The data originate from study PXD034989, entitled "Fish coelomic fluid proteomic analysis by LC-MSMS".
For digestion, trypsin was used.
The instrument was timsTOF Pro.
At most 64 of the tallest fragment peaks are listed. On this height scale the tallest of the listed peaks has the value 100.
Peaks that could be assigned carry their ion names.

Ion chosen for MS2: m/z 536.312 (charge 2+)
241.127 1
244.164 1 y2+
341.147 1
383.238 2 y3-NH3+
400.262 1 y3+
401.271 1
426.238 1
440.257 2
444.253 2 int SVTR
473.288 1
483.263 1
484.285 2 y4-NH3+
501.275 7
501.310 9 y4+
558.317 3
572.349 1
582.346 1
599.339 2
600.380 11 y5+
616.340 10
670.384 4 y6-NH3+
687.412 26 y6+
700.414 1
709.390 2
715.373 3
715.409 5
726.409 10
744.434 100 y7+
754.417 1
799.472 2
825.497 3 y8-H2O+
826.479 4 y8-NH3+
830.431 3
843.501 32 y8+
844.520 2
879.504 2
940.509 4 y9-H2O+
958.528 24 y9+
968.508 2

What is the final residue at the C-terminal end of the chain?
Lysine, symbol K.

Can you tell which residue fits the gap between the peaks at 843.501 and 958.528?
Taking the difference yields 115.027, in agreement with aspartate (D), residue mass 115.027.

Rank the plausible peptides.
- LDVGSVTRPK, probability 0.99

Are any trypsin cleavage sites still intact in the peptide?
No site was missed.